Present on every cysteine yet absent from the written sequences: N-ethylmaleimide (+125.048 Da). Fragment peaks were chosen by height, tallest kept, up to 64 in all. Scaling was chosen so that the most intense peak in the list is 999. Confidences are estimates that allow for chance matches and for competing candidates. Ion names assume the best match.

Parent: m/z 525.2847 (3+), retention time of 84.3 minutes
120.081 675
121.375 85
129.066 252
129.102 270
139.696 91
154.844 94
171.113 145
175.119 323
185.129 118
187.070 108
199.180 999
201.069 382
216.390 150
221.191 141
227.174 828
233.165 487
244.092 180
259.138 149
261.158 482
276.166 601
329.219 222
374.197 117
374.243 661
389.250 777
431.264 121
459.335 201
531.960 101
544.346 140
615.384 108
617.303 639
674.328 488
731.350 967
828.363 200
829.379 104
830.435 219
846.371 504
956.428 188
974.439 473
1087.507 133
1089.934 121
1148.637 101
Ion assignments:
m/z 175.12: y1 +R
m/z 276.17: y2 +T
m/z 389.25: y3 +I
m/z 617.30: y4 +C
m/z 674.33: y5 +G
m/z 731.35: y6 +G
m/z 846.37: y7 +D
m/z 974.44: y9 +GA
m/z 1087.51: y10 +L
m/z 227.17: b2 +LL
m/z 374.24: b3 +F
m/z 259.14: y2-17
m/z 828.36: y7-18
m/z 956.43: y9-18
m/z 199.18: a2
m/z 129.07: int. GA
m/z 171.11: int. LG
m/z 187.07: int. AD
m/z 233.17: int. LF-28
m/z 244.09: int. GAD
m/z 261.16: int. LF
m/z 431.26: int. FLLG
m/z 120.08: Imm-F
ID: LLFLLGADGGCITR (prob. 0.99)
Modifications: only the fixed ones
Chemical formula: C71H116N18O20S
Precursor mass error: -0.7 ppm
Bond coverage: 11 of 13
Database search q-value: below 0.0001
Protein: NADH-ubiquinone oxidoreductase 75 kDa subunit, mitochondrial (Ndufs1, Q66HF1)
Location: 544-557
Taxon: Rattus norvegicus
Precursor neutral mass: 1572.832 Da
Order not shown by the fragments: G6-A7

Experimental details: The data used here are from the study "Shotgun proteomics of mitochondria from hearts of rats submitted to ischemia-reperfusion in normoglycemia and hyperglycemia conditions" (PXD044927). Taxonomy: Rattus norvegicus. Study of how hyperglycemia affects heart sensitivity to ischemia-reperfusion. Isolated rat hearts were perfused ex vivo with normoglycemic or hyperglycemic Krebs-Henseleit buffer and submitted to ischemia-reperfusion, and cardiac mitochondria were analysed by label-free shotgun proteomics. Sample details: material: cardiac mitochondria; treatment: ex vivo ischemia-reperfusion; medium: hyperglycemic Krebs-Henseleit buffer. Proteolysis: trypsin. The instrument in this experiment was Q Exactive HF.